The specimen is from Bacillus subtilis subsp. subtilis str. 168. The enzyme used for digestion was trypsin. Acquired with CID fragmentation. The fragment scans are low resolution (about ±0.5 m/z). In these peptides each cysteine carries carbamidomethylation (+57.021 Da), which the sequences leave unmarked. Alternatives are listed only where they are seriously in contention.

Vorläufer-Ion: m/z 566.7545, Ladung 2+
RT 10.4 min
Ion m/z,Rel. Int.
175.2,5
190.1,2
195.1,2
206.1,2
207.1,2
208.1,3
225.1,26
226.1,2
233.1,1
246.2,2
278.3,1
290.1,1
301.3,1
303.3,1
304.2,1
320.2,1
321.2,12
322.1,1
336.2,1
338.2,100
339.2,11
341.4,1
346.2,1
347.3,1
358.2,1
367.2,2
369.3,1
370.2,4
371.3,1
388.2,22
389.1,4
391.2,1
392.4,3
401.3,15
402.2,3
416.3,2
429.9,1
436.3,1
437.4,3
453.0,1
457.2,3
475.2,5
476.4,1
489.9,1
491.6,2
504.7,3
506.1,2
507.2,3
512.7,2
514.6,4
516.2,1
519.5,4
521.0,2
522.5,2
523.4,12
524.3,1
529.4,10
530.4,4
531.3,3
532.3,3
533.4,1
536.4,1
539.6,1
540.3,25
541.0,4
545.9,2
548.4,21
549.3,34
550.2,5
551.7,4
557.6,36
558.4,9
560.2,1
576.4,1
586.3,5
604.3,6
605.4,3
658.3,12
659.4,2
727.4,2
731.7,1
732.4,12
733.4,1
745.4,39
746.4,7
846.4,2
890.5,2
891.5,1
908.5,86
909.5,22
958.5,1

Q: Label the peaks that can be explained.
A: y1 +R (175.2), y3 +PE (401.3), y4 +Q (529.4), y5 +E (658.3), y6 +S (745.4), y7 +Y (908.5), y8^2 +H (523.4), b2 +SH (225.1), b3 +Y (388.2), b4 +S (475.2), b5 +E (604.3), b6 +Q (732.4), y7-H2O (890.5), b3-H2O (370.2), b4-H2O (457.2), b5-H2O (586.3), parent-H2O^2 (557.6), b3-H2O isotope (371.3), b3 isotope (389.1), y3 isotope (402.2), y4 isotope (530.4), b5 isotope (605.4), y5 isotope (659.4), b6 isotope (733.4), y6 isotope (746.4), y7-H2O isotope (891.5), y7 isotope (909.5)

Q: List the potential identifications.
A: {"SHYSEQPER": "99%"}